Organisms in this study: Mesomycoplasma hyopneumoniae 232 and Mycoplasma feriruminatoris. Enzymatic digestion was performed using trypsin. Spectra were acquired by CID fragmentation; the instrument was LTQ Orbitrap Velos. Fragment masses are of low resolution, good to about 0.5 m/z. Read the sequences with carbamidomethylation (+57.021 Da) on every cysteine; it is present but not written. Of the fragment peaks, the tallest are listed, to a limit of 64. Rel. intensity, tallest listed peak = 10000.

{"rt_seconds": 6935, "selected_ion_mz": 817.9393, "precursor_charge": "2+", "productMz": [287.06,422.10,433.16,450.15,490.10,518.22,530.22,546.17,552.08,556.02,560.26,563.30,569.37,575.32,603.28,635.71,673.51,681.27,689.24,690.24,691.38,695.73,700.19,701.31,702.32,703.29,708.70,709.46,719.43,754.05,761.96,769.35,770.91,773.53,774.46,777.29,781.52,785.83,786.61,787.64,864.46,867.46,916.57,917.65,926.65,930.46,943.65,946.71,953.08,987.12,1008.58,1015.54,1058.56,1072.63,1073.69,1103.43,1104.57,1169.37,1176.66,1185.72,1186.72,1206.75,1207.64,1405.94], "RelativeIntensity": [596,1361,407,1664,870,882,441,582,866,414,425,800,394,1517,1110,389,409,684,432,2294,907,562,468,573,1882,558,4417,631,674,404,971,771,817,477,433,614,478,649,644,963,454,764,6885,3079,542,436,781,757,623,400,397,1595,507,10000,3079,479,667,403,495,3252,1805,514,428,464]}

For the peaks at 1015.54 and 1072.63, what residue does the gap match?
The gap is 57.09, which matches glycine (G), residue mass 57.02.

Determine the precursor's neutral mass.
It is 1633.864 Da, since (m/z − 1.00728) × 2 gives that value.

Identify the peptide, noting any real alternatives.
NDGYIGVLIDDLVTK 99%

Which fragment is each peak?
1072.63 y10
916.57 y8
1185.72 y11
917.65 y8 M+1
1073.69 y10 M+1
690.24 y6
702.32 b7-NH3
1186.72 y11 M+1
450.15 b4
1015.54 y9
575.32 y5
422.10 a4
603.28 b6-NH3
691.38 y6 M+1
563.30 b5
719.43 b7
287.06 b3
546.17 b5-NH3
701.31 b7-H2O
703.29 b7-NH3 M+1
433.16 b4-NH3

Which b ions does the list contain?
b3, b4, b5 and b7.

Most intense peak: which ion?
Ion y10 is the peak at m/z 1072.63: the last 10 residues (GVLIDDLVTK), charge 1+.